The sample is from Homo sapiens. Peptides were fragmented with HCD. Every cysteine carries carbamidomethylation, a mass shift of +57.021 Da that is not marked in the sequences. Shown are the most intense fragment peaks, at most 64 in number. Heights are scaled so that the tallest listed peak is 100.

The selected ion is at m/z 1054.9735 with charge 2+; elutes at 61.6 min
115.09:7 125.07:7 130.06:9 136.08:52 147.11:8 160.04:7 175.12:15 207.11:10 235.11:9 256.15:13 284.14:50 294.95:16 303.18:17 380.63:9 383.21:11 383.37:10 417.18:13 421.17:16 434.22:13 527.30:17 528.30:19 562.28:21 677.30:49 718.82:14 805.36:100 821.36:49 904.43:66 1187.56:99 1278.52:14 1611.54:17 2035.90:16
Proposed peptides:
1. [Carbamyl]-LESEYAADPWVQDQMQR (secure)
Mods: carbamylation on the N-terminus
Elemental formula: C90H133N25O32S
Calculated monoisotopic mass: 2107.9269 Da
Bonds covered: 8 of 16
From protein: NudC domain-containing protein 2 (NUDCD2, Q8WVJ2)
Precursor neutral mass: 2107.932 Da
Peak annotations: 175.12 (y1) | 303.18 (y2) | 434.22 (y3) | 562.28 (y4) | 677.30 (y5) | 805.36 (y6) | 904.43 (y7) | 1187.56 (y9) | 207.11 (internal-YA-CO) | 235.11 (internal-YA) | 256.15 (internal-PW-CO) | 284.14 (internal-PW) | 383.21 (internal-PWV) | 421.17 (internal-YAAD) | 136.08 (immonium Y)